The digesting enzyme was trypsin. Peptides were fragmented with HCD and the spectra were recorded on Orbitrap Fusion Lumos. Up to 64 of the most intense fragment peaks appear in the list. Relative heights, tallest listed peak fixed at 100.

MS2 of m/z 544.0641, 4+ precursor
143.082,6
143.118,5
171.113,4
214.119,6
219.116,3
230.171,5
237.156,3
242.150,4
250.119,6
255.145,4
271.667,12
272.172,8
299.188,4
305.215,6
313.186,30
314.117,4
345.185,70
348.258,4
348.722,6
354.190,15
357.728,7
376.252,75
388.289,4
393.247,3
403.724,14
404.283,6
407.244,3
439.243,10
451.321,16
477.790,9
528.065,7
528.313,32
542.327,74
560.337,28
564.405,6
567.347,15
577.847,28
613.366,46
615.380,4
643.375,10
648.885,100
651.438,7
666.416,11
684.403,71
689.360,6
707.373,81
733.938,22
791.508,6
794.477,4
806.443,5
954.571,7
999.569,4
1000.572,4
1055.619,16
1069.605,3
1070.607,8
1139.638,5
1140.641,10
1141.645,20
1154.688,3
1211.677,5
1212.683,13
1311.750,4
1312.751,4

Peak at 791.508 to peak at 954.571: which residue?
gap=163.063; residue=tyrosine (Y); residue mass=163.063

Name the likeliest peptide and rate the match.
[TMTpro]-APSM[Oxidation]VAAAVTYSK[TMTpro]PR (confidence 99%)

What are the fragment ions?
143.082 internal AA; 143.118 internal VA-CO; 171.113 internal VA; 214.119 internal AAA; 242.150 internal VAA; 255.145 y(2)-NH3; 272.172 y(2); 305.215 tag ion; 313.186 internal VAAA; 348.258 a(1); 376.252 b(1); 477.790 y(5)++; 528.065 p-CH4SO++++; 528.313 y(6)++; 542.327 b(3)-H2O; 560.337 b(3); 577.847 y(7)++; 613.366 y(8)++; 643.375 b(4)-CH4SO; 648.885 y(9)++; 684.403 y(10)++; 689.360 b(4)-H2O; 707.373 b(4); 733.938 y(11)++; 791.508 y(4); 806.443 b(5); 954.571 y(5); 1055.619 y(6); 1154.688 y(7)

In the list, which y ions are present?
y2, y4, y5, y6, y7, y8, y9, y10 and y11.

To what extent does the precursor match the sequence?
Calc. m/z 544.0628, error +2.3 ppm.

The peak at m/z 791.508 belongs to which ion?
The m/z 791.508 peak is y(4), meaning the last 4 residues (SKPR), charge 1+.